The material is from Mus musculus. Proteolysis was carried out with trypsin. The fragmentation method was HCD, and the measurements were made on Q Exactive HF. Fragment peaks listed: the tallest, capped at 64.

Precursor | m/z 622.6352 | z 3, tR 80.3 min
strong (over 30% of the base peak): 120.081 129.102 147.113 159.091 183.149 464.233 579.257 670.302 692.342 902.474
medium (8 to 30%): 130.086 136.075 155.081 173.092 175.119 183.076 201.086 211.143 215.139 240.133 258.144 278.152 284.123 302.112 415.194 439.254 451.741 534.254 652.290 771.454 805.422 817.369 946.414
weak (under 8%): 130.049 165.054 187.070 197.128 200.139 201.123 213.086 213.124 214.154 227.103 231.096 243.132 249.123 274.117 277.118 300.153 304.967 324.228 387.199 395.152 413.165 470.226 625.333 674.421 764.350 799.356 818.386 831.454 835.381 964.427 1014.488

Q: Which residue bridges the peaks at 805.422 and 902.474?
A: Gap of 97.052 observed, consistent with residue mass 97.053 for proline (P).

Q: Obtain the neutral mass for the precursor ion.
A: The calculation (m/z − 1.00728) × 3 returns 1864.884 Da.

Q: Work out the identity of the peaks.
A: y1 (147.113); y2 (278.152); y3 (464.233); y4 (579.257); y5 (692.342); y6 (805.422); y7 (902.474); y7^2 (451.741); b2 (201.086); b7 (835.381); b8 (964.427); y1-H2O (129.102); y1-NH3 (130.086); y8-NH3 (1014.488); b2-H2O (183.076); b3-H2O (284.123); b4-H2O (413.165); b6-H2O (670.302); b7-H2O (817.369); b8-H2O (946.414); a2 (173.092); int. PL-CO (183.149); int. PL (211.143); int. TE-H2O (213.086); int. EP (227.103); int. TE (231.096); int. EK-H2O (240.133); int. EF-CO (249.123); int. EK (258.144); int. N(+0.98)W-CO (274.117); int. EF (277.118); int. N(+0.98)W (302.112); int. PLL (324.228); int. LN(+0.98)W (415.194); int. PLLN(+0.98) (439.254); int. EKEF (534.254); int. PLLN(+0.98)W (625.333); imm. F (120.081); imm. W (159.091)

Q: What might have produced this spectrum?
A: {"EATEKEFEPLLN(+0.98)WMK": "99%"}

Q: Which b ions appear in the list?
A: b2, b7 and b8.

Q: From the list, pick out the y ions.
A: y1, y2, y3, y4, y5, y6 and y7.

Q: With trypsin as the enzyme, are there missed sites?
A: The peptide has 1, after K5.

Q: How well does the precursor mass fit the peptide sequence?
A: The deviation from the calculated m/z of 622.6378 is -4.2 ppm.